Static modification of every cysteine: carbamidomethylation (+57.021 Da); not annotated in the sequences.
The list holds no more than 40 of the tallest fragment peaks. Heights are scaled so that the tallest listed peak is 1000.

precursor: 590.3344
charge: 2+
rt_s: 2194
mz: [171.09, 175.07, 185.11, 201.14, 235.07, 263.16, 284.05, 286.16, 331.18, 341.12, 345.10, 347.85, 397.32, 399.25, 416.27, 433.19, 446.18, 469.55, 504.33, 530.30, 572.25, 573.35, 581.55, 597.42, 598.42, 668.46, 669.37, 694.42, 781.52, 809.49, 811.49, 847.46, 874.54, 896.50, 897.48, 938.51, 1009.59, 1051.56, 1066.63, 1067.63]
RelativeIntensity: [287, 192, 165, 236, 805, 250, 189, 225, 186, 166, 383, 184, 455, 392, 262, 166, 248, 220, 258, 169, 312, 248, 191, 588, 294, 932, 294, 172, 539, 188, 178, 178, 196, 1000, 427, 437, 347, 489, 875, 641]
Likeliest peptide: IGLDIASISYK
P(correct): 99%
Modified residues: none | Molecular formula: C54H90N12O17 | Precursor error: -0.4 ppm | Order taken from the database: S7-I8, S9-K11
Assignments: b2 = 171.09, y3 = 397.32, b4 = 399.25, precursor-H2O 2+ = 581.55, y5 = 597.42, y5 isotope = 598.42, y6 = 668.46, y6 isotope = 669.37, y7 = 781.52, y8 = 896.50, y8 isotope = 897.48, y9 = 1009.59, y10 = 1066.63, y10 isotope = 1067.63

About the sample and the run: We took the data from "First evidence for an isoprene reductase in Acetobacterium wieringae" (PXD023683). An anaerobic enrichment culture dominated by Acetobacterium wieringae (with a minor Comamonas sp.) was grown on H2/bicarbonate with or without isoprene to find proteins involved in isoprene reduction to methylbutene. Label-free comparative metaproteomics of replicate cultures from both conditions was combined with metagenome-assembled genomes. Experimental condition: organism: enrichment culture (Acetobacterium wieringae and Comamonas sp.); material: cells; medium: H2/bicarbonate minimal medium; treatment: isoprene; time: 10 days. The digestion used trypsin. Data were collected with HCD fragmentation on Orbitrap Fusion Lumos. Expect fragment mass errors of up to 0.5 m/z.